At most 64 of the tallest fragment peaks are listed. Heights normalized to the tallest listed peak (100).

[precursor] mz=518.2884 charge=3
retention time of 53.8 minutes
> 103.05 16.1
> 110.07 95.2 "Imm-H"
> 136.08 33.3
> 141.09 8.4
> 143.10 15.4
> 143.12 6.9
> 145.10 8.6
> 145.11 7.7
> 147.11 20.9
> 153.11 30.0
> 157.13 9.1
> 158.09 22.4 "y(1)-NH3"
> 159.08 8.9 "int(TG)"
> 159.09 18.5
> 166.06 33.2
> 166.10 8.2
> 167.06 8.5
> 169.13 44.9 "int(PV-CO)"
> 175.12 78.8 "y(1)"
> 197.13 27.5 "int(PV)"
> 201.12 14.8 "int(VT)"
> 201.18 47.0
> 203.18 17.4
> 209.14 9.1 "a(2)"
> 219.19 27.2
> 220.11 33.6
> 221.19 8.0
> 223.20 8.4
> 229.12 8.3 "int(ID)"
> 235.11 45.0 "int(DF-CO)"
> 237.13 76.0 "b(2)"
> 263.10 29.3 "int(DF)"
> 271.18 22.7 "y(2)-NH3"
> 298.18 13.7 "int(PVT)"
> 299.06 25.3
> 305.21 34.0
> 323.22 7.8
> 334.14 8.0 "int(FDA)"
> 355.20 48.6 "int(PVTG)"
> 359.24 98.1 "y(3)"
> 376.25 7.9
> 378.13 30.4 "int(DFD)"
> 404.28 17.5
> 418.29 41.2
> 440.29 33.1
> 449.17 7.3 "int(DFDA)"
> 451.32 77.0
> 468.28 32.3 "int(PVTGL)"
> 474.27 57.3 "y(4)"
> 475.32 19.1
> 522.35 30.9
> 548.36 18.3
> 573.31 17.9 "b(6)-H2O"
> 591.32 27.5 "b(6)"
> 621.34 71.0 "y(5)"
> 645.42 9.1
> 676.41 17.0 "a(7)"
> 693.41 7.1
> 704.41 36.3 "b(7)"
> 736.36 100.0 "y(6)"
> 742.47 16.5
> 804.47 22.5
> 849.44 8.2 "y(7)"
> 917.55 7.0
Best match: VHPVTGLIDFDALR 99%
PTMs: none
Elemental formula: C71H113N19O20
Precursor mass error: +1.6 ppm
Backbone bonds with an ion: 8 of 13
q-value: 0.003
Precursor neutral mass: 1551.843 Da
Stretches of unproven order: V1-H2, P3-G6, A12-L13

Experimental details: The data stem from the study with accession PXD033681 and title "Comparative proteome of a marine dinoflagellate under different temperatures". Taxon: Prorocentrum donghaiense. The sample: material: cells; medium: K medium in filtered seawater (30 psu); itraq mix: 19, 22, 25 and 28 °C, two biological replicates each. The peptides result from digestion with trypsin. MS/MS on Q Exactive, fragmentation by HCD.